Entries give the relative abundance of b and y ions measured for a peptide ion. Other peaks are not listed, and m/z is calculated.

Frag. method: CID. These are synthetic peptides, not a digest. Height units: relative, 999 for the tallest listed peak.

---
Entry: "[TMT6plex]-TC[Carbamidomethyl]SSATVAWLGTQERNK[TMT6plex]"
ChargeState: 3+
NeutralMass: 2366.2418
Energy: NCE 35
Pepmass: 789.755
x: [323.7135,331.2179,376.2757,388.2348,452.2641,490.3187,491.2485,502.7880,531.2987,578.2806,587.8407,646.4198,665.3126,680.8804,716.3989,736.3497,765.9331,775.4623,816.4570,837.3974,851.9755,895.4915,903.5209,936.4658,939.0076,939.4725,996.4940,1004.5686,1007.5029,1019.0229,1061.5901,1174.6742,1193.5823,1306.6663,1360.7534,1363.6877,1431.7905,1530.8590,1721.8365]
int: [145,91,309,36,18,164,109,54,109,91,145,127,164,182,345,291,145,999,145,327,91,127,73,200,164,272,218,127,490,272,490,127,109,91,127,36,109,18,54]
assignment: ["y3^2","b1","y1","y4^2","y5^2","y2","b2","y6^2","y7^2","b3","y8^2","y3","b4","y9^2","y10^2","b5","y11^2","y4","y12^2","b6","y13^2","y14^2","y5","b7","y15^2","b15^2","b16^2","y6","b8","y16^2","y7","y8","b9","b10","y9","b11","y10","y11","b14"]

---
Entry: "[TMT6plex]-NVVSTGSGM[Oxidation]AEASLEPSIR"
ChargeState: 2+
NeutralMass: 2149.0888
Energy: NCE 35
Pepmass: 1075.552
x: [443.2816,472.2878,542.3500,601.3304,730.4297,801.4465,872.4836,1001.5262,1278.6198,1420.6737,1521.7213,1608.7534,1678.8156,1707.8218]
int: [500,999,500,250,250,250,500,250,500,250,250,500,999,250]
assignment: ["b2","y4","b3","y5","b5","y7","y8","y9","b11","y14","y15","y16","b15","y17"]

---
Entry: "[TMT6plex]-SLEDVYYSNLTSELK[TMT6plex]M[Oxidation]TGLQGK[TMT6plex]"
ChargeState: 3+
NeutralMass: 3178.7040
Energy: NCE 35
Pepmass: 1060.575
x: [376.2757,430.2863,433.2972,490.2758,559.3289,561.3558,668.9048,674.3558,725.4468,731.4613,773.4243,789.9681,832.5090,833.4841,884.0079,936.4876,979.5444,997.5715,1041.0875,1099.5509,1101.0907,1122.6191,1174.6084,1186.5829,1204.1508,1225.1323,1253.6851,1300.6259,1310.1851,1311.1985,1374.2144,1402.7251,1413.7100,1514.7576]
int: [400,100,200,100,200,200,100,999,200,400,400,100,300,300,100,500,200,300,300,300,500,200,100,100,200,100,599,200,100,300,100,100,100,100]
assignment: ["y1","b2","y2","y7^2","b3","y3","y8^2","b4","y9^2","y5","b5","y10^2","y6","y11^2","y12^2","b6","y7","y14^2","y15^2","b7","b15^2","y16^2","b16^2","b8","y17^2","b17^2","y18^2","b9","b19^2","y19^2","b20^2","b21^2","b10","b11"]

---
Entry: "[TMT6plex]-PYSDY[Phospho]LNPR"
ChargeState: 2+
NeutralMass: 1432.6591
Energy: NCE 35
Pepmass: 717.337
x: [272.1717,386.2146,490.2863,499.2987,577.3184,692.3453,742.3284,857.3553,935.3749,944.3873,1048.4590,1107.4507,1162.5020,1259.5547]
int: [350,80,220,50,80,999,879,90,100,300,130,80,709,140]
assignment: ["y2","y3","b2","y4","b3","b4","y5","y6","b5","y7","b6","y8","b7","b8"]

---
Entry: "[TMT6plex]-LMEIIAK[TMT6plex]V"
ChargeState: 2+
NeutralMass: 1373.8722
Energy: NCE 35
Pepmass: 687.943
x: [343.2543,474.2948,475.3441,546.3813,603.3373,629.4039,659.4653,716.4214,772.5494,829.5055,900.5426,901.5920,1032.6324]
int: [210,200,220,300,430,999,380,250,280,230,130,260,300]
assignment: ["b1","b2","y2","y3","b3","b7^2","y4","b4","y5","b5","b6","y6","y7"]

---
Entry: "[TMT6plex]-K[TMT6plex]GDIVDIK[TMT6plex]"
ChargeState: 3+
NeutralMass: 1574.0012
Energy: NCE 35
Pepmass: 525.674
x: [376.2757,380.2419,436.7839,466.2867,486.3181,489.3598,494.7975,543.8316,587.4281,600.3737,604.3867,703.4551,759.4765,816.5392,931.5662,988.5876,1086.6559]
int: [170,999,110,10,190,400,40,509,10,100,150,100,20,320,10,10,20]
assignment: ["y1","b3^2","b4^2","y6^2","b5^2","y2","y7^2","b6^2","b1","b7^2","y3","y4","b3","y5","y6","y7","b6"]

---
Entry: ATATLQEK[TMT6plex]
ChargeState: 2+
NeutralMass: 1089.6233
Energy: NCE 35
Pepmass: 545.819
x: [173.0921,244.1292,345.1768,373.7341,376.2757,424.2580,458.2609,459.7765,505.3183,510.3004,586.3195,633.3769,715.3621,746.4610,847.5087,918.5458]
int: [10,10,110,70,519,110,240,280,639,90,140,999,160,230,90,40]
assignment: ["b2","b3","b4","y4^2","y1","y5^2","b5","y6^2","y2","y7^2","b6","y3","b7","y4","y5","y6"]

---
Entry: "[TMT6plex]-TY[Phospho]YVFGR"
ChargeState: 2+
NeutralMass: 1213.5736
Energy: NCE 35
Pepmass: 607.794
x: [175.1190,232.1404,331.2179,379.2088,478.2773,574.2476,641.3406,737.3109,836.3793,884.3702,983.4477,1040.4691]
int: [90,400,60,569,100,60,80,280,999,130,899,480]
assignment: ["y1","y2","b1","y3","y4","b2","y5","b3","b4","y6","b5","b6"]